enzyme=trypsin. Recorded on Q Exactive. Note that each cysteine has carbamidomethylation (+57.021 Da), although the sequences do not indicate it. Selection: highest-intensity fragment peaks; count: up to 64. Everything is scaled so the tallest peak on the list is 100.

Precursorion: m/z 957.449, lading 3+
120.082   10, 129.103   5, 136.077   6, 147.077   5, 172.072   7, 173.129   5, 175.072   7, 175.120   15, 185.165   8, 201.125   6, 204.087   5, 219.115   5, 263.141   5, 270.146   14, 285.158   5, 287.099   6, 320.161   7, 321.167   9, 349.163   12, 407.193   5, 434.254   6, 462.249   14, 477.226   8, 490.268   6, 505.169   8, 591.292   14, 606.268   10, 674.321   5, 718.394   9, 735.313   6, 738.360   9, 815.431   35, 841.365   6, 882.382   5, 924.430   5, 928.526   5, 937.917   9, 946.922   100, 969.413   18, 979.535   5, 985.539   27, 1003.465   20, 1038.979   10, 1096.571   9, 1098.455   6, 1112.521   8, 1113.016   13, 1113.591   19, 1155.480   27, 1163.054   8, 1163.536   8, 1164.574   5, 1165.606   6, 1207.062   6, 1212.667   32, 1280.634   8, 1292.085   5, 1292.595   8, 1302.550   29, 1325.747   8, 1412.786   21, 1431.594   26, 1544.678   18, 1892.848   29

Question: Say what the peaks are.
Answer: 175.120 y1 +R; 477.226 y4 +CAA; 606.268 y5 +E; 735.313 y6 +E; 882.382 y7 +F; 969.413 y8 +S; 1098.455 y9 +E; 1155.480 y10 +G; 1302.550 y11 +F; 1431.594 y12 +E; 1544.678 y13 +L; 841.365 y14 2+ +H; 1892.848 y17 +PGG; 946.922 y17 2+; 1003.465 y18 2+ +L; 1038.979 y19 2+ +A; 1112.521 y20 2+ +F; 1292.085 y24 2+; 175.072 b2 +SS; 937.917 y17-H2O 2+; 270.146 b3-H2O; 147.077 a2; 172.072 internal GN; 173.129 internal SI-CO; 201.125 internal SI; 219.115 internal FA; 285.158 internal IGN; 320.161 internal TFA; 349.163 internal PGGH; 407.193 internal STFA; 462.249 internal PGGHL; 591.292 internal PGGHLE; 120.082 imm F; 1113.016 y20 2+ isotope; 1292.595 y24 2+ isotope

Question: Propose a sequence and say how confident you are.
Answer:
1. SSIGNSTFALPGGHLEFGESFEECAAR, probability 99%

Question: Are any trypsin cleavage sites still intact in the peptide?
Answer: Count: 0.

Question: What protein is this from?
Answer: Nudix hydrolase 1 (NUDT1, Q9CA40), residues 29 to 55.

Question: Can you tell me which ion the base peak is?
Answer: What appears at m/z 946.922 is y17 2+, namely the last 17 residues (PGGHLEFGESFEECAAR), charge 2+.

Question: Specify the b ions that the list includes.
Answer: b2.